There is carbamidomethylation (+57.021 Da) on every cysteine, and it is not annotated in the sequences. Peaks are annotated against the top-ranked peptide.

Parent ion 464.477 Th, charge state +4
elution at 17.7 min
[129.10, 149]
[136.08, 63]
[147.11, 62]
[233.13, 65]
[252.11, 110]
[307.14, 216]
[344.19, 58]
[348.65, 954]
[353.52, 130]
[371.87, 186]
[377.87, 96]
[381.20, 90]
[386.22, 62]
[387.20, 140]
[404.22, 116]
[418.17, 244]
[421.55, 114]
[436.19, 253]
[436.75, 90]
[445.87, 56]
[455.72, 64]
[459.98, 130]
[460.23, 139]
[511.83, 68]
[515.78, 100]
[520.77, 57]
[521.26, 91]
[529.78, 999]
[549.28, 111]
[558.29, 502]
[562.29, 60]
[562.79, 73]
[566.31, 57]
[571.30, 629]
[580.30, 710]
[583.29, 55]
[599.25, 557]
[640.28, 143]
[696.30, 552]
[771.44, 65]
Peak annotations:
- y1-H2O, 129.10
- Y immonium, 136.08
- y1, 147.11
- b2, 252.11
- y2, 307.14
- y5²⁺, 348.65
- b9³⁺, 353.52
- b6²⁺, 386.22
- b10³⁺, 387.20
- y3-H2O, 418.17
- y3, 436.19
- b7²⁺, 436.75
- p-H2O⁴⁺, 459.98
- p-NH3⁴⁺, 460.23
- b9-H2O²⁺, 520.77
- b9-NH3²⁺, 521.26
- b9²⁺, 529.78
- b10-H2O²⁺, 571.30
- b10²⁺, 580.30
- y4, 599.25
- y5, 696.30
- b6, 771.44
Interpretation: NHIRIHTGETPYECK, 99%
Mods: only the fixed ones | Elemental formula: C79H123N25O25S | Calculated monoisotopic mass: 1853.8843 Da | Matched intensity: 76% | Observed mass: 1853.879 Da | Order not shown by the fragments: N1-H2, I3-H6, G8-E9

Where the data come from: Experimental condition: run type: standard. The fragmentation method was HCD. The sample consists of synthetic peptides.